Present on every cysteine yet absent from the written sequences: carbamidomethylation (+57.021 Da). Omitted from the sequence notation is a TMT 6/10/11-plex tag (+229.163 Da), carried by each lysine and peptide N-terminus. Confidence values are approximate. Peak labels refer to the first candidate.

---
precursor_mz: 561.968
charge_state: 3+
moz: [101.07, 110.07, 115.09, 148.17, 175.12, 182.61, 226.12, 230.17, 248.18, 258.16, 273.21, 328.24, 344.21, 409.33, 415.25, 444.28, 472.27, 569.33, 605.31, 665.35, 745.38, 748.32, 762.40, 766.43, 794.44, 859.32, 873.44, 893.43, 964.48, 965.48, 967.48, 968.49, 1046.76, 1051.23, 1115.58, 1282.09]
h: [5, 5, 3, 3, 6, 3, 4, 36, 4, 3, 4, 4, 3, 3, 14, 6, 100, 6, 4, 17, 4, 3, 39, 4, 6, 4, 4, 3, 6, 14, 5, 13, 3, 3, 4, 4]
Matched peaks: 175.12 y1+; 665.35 y5+; 762.40 y6+; 1115.58 y9+; 415.25 b2+; 472.27 b3+; 569.33 b4+; 794.44 b6+; 745.38 y6-NH3+; 873.44 y7-NH3+; 444.28 a3+; 226.12 internal-PQ; 101.07 immonium Q; 110.07 immonium H; 230.17 tag ion
Sequence: GQGPPQQPPQQHR (confident, 99%)
Formula: C69[13C]4H115N24[15N]O21 | Theoretical neutral mass: 1682.8804 Da | Share of listed intensity explained: 73% | Backbone bonds with an ion: 7 of 12 | Protein match: BMP-2-inducible protein kinase (BMP2K, Q9NSY1) | Observed mass: 1682.882 Da | Peptide ends: one end was not made by the enzyme

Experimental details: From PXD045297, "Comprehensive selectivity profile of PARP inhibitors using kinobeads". Organism(s): Homo sapiens. Sample conditions: material: lysate mix of HEK293, K-562, HepG2 cells and placenta; method: kinobeads pull-down, TMT labelled. The protein sample was treated with trypsin for digestion.